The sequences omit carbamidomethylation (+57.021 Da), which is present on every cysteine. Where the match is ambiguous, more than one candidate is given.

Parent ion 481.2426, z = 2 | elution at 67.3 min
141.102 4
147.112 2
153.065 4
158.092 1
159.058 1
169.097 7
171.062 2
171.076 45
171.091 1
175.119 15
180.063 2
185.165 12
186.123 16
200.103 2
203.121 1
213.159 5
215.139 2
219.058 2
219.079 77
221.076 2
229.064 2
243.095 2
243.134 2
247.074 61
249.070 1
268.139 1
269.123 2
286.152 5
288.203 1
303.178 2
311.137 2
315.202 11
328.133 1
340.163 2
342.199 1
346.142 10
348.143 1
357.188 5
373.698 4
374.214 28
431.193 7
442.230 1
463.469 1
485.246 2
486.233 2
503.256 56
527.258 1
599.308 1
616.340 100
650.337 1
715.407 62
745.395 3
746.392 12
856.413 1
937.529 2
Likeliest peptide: DMVLEAQR, probability 99%
Modified residues: none; Precursor error: +0.8 ppm; Backbone bonds with an ion: 6 of 7; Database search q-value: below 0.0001; Species: Bdellovibrio bacteriovorus; Observed mass: 960.471 Da; Residues whose order the peaks leave open: D1-M2
Assignments: 616.340 y5; 219.079 a2; 715.407 y6; 247.074 b2; 503.256 y4; 374.214 y3; 175.119 y1; 185.165 internal-VL-CO; 346.142 b3; 286.152 y2-NH3; 357.188 y3-NH3; 213.159 internal-VL; 243.134 internal-LE; 485.246 y4-H2O; 200.103 internal-AQ; 303.178 y2; 229.064 b2-H2O; 215.139 internal-LE-CO; 486.233 y4-NH3; 599.308 y5-NH3; 158.092 y1-NH3; 442.230 internal-LEAQ; 328.133 b3-H2O; 342.199 internal-VLE

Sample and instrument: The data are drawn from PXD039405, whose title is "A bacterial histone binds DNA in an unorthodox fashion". Digestion enzyme: trypsin. Acquired with HCD fragmentation.